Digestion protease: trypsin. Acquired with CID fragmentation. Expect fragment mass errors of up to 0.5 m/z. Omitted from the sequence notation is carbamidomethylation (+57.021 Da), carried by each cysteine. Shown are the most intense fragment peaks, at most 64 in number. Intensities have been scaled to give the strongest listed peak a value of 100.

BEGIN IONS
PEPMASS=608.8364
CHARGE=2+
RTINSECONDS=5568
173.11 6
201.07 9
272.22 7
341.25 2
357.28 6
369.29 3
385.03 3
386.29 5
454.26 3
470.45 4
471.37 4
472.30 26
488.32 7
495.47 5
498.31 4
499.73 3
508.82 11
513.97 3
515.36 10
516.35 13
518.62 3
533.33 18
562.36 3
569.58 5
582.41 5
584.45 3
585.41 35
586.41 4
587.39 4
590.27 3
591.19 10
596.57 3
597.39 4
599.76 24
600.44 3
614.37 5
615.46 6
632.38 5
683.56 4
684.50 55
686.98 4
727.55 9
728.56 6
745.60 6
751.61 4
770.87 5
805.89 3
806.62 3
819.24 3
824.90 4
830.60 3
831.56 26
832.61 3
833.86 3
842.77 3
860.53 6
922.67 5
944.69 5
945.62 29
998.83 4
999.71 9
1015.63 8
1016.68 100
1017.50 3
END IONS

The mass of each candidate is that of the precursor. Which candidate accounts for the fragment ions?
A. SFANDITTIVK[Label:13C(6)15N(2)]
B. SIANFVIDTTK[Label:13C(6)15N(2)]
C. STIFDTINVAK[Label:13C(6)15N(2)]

B = SIANFVIDTTK[Label:13C(6)15N(2)]. Matched b and y ions: 2 for A, 15 for B and 1 for C.

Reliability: 0.99
Fragment assignments: 173.11 (a2); 201.07 (b2); 272.22 (b3); 357.28 (y3); 369.29 (b4-NH3); 386.29 (b4); 454.26 (y4-H2O); 472.30 (y4); 508.82 (y9²⁺); 515.36 (b5-H2O); 516.35 (b5-NH3); 533.33 (b5); 585.41 (y5); 586.41 (y5+i); 599.76 (precursor-H2O²⁺); 614.37 (b6-H2O); 615.46 (b6-NH3); 632.38 (b6); 684.50 (y6); 727.55 (b7-H2O); 745.60 (b7); 831.56 (y7); 860.53 (b8); 945.62 (y8); 1016.68 (y9); 1017.50 (y9+i)